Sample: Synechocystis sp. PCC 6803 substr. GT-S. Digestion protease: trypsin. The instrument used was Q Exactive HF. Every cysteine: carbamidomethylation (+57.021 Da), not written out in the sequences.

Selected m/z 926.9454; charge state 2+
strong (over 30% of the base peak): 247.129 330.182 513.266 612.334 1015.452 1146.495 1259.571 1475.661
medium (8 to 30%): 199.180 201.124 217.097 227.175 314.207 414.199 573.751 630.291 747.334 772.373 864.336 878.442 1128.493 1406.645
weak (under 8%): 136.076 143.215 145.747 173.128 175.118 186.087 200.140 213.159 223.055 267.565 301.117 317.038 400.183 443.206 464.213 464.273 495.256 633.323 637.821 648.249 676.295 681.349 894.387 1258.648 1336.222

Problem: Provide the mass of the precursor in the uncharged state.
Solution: Multiplying (m/z − 1.00728) by 2 gives a neutral mass of 1851.876 Da.

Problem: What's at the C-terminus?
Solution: Residue: aspartate (D).

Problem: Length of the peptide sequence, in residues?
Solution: It contains 17 residues.

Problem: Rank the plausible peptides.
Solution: VDGQLVCGGEMLFSLID
Probability correct: 99%

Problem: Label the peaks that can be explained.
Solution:
ion	m/z
y2 +ID	247.129
b4	400.183
b5 +L	513.266
b6 +V	612.334
b7 +C	772.373
b10 +GGE	1015.452
b11 +M	1146.495
b12 +L	1259.571
b13 +F	1406.645
b5-H2O	495.256
b11-H2O	1128.493
b14-H2O	1475.661
int. SL-CO	173.128
int. GQ	186.087
int. LI-CO	199.180
int. SL	201.124
int. LV	213.159
int. LI	227.175
int. DGQ	301.117
int. SLI	314.207
int. DGQL	414.199

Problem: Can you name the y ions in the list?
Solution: y2.